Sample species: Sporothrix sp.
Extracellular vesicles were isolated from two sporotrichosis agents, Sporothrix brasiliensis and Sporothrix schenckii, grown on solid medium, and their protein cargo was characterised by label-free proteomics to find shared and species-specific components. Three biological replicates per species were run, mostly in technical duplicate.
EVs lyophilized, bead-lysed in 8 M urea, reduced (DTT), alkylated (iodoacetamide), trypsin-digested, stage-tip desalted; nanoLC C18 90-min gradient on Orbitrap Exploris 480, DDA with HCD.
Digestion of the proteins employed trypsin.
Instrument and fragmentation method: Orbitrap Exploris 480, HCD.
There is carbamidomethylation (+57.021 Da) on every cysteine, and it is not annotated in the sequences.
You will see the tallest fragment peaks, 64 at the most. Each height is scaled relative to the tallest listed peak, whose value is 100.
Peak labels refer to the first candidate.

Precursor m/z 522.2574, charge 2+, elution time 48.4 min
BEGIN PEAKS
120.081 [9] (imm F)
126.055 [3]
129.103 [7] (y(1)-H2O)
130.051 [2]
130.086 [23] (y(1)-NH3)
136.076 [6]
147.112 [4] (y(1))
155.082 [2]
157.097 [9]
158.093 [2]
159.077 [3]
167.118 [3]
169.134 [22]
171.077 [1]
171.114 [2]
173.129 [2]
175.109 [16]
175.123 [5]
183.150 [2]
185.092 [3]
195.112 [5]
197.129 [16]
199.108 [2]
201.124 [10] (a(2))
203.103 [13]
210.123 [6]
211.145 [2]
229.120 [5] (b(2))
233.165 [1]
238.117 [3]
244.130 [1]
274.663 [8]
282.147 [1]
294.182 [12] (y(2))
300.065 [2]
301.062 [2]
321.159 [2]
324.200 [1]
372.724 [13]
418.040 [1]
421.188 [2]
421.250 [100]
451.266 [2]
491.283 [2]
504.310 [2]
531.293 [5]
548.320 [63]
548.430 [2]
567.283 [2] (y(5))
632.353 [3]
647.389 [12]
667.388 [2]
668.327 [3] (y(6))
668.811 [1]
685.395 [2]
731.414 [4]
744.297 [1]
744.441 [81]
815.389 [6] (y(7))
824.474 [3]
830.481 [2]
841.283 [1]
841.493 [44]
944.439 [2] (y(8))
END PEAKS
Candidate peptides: {"VEFTGESFK": "very likely, 90%"}
Calculated monoisotopic mass: 1042.4971 Da; Error: +3.0 ppm; Explained intensity: 14%; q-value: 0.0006; Residues whose order the peaks leave open: G5-S7